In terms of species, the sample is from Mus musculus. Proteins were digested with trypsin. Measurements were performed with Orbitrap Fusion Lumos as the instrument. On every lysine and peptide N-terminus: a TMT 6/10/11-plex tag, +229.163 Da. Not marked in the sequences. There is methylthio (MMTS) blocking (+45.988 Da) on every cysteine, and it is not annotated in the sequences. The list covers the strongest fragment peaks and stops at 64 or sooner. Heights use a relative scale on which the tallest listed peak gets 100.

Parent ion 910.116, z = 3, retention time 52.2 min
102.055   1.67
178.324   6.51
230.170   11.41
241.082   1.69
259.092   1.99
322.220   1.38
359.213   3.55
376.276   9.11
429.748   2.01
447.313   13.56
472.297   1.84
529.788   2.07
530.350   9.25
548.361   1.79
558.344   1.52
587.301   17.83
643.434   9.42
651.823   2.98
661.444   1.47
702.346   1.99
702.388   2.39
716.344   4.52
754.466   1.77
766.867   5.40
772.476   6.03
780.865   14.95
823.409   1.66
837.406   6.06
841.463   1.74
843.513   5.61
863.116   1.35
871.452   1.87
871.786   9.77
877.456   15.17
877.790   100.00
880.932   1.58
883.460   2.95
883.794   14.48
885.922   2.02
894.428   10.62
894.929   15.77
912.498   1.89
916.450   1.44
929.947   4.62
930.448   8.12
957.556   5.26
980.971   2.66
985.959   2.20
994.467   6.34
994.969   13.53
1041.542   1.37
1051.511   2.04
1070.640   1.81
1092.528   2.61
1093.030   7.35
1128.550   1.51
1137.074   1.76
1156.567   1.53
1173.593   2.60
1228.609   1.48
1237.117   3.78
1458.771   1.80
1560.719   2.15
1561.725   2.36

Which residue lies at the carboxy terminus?
Lysine (K)

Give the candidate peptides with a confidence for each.
ELTERAEDEEEINAELT[Phospho]AK
Probability correct: 99%
Other possibilities: none

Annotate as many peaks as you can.
y_1 +K	376.276
y_2 +A	447.313
b_1 +E	359.213
b_2 +L	472.297
b_4 +TE	702.388
b_5^2 +R	429.748
b_7^2 +AE	529.788
b_8 +D	1173.593
b_8^2	587.301
b_9^2 +E	651.823
b_10^2 +E	716.344
b_11 +E	1560.719
b_11^2	780.865
b_12^2 +I	837.406
b_13^2 +N	894.428
b_14^2 +A	929.947
b_15^2 +E	994.467
y_3-H3PO4	530.350
y_4-H3PO4	643.434
y_4-H3PO4^2	322.220
y_5-H3PO4	772.476
y_6-H3PO4	843.513
y_7-H3PO4	957.556
y_8-H3PO4	1070.640
b_5-NH3	841.463
b_6-NH3	912.498
b_7-NH3	1041.542
b_8-NH3	1156.567
b_13-NH3^2	885.922
b_15-NH3^2	985.959
b_17-H3PO4^2	1092.528
parent-H3PO4^3	877.456
internal EE-H2O	241.082
internal EE	259.092
immonium E	102.055
tag ion	230.170
b_13^2+i	894.929
b_14^2+i	930.448
b_15^2+i	994.969
b_11+i	1561.725

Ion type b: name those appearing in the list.
b1, b2, b4, b5, b7, b8, b9, b10, b11, b12, b13, b14 and b15.